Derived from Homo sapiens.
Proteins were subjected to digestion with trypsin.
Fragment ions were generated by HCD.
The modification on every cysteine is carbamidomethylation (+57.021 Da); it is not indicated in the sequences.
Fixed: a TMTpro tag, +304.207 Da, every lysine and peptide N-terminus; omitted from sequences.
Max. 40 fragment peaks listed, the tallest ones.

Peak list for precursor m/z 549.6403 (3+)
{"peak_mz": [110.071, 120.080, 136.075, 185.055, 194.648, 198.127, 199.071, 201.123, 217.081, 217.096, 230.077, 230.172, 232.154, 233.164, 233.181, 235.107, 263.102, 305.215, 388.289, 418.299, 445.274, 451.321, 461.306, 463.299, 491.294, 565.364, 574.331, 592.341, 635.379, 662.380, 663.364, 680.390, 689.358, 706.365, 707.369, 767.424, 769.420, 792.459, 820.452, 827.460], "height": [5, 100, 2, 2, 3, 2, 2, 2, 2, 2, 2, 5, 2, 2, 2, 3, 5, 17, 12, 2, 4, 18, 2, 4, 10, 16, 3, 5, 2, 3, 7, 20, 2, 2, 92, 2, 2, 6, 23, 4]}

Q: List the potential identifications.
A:
- WTDLFDNK [firm, 99%]

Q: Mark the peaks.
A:
  120.080 F immonium
  707.369 b3
  820.452 b4
  680.390 y3
  451.321 y1
  305.215 intact tag
  565.364 y2
  491.294 b1
  663.364 y3-NH3
  792.459 a4
  592.341 b2
  263.102 internal FD
  463.299 a1
  827.460 y4
  574.331 b2-H2O
  235.107 internal FD-CO
  662.380 y3-H2O
  689.358 b3-H2O
  199.071 internal TD-H2O
  217.081 internal TD
  230.077 internal DN

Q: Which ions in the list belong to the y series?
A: y1, y2, y3 and y4.

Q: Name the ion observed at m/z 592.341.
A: m/z: 592.341 | Ion: b2 | Description: the first 2 residues (WT), charge 1+

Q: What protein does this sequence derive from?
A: Tripeptidyl-peptidase 2 (TPP2, P29144), residues 1173 to 1180.